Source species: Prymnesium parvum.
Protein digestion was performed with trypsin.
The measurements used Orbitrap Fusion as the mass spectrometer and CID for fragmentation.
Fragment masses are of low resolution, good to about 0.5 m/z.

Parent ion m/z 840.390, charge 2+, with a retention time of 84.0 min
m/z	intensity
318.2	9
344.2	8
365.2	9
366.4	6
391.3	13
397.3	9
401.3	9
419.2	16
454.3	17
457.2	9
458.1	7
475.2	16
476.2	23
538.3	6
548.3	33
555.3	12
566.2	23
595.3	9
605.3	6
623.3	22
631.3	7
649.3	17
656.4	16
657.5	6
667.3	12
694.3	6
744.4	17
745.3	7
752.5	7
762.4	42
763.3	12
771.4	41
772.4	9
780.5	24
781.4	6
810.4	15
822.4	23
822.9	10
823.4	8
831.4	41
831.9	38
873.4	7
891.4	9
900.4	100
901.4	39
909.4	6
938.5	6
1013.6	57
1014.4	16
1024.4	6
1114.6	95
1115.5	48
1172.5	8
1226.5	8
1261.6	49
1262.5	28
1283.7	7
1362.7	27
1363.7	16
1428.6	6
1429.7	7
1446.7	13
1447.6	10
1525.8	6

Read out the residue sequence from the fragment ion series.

In neutral form, the 2+ precursor at m/z 840.390 has a mass of 1678.765 Da.

y series, C-terminal residue first, counted from water plus a proton (19.018):
y? 397.3: +378.3 = a gap that this step does not resolve
y? 454.3: +57.0 = G
y? 555.3: +101.0 = T
y? 656.4: +101.1 = T
y? 771.4: +115.0 = D
y? 900.4: +129.0 = E
y? 1013.6: +113.2 = L/I
y? 1114.6: +101.0 = T
y? 1261.6: +147.0 = F
y? 1362.7: +101.1 = T
y? 1525.8: +163.1 = Y
Interval from the last y ion to the full peptide (MH+): 154.0 = tentatively G + P, order unknown

Start at 1.007 (a proton) and follow the b series from the N-terminus:
b? 318.2: +317.2 = tentatively M + W, order unknown
b? 419.2: +101.0 = T
b? 566.2: +147.0 = F
b? 667.3: +101.1 = T
b? 780.5: +113.2 = L/I
b? 909.4: +128.9 = E
b? 1024.4: +115.0 = D
b? 1226.5: +202.1 = tentatively A + M, or D + S, or T + T, order unknown
b? 1283.7: +57.2 = G
b? 1446.7: +163.0 = Y
Beyond the last b ion, up to the whole peptide (MH+, less water): 215.1 = tentatively K/Q + S, or N + T, order unknown

From these steps alone: (154.0 Da)YTFTLEDTTGY(215.1 Da). L is written for L/I.

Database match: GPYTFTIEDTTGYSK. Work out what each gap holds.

- GP: calculated 154.074, observed 154.0
- SK: calculated 215.127, observed 215.1
Total: 1678.773 Da calculated, 1678.765 Da from the precursor.

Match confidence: confident
Marked peaks:
318.2	b3
391.3	a4
397.3	y3
401.3	b4-H2O
419.2	b4
454.3	y4
548.3	b5-H2O
555.3	y5
566.2	b5
631.3	y11²⁺
649.3	b6-H2O
656.4	y6
657.5	y6 isotope
667.3	b6
752.5	a7
762.4	b7-H2O
763.3	b7-H2O isotope
771.4	y7
772.4	y7 isotope
780.5	b7
781.4	b7 isotope
831.4	p-H2O²⁺
891.4	b8-H2O
900.4	y8
901.4	y8 isotope
909.4	b8
1013.6	y9
1014.4	y9 isotope
1024.4	b9
1114.6	y10
1115.5	y10 isotope
1226.5	b11
1261.6	y11
1262.5	y11 isotope
1283.7	b12
1362.7	y12
1363.7	y12 isotope
1428.6	b13-H2O
1429.7	b13-NH3
1446.7	b13
1447.6	b13 isotope
1525.8	y13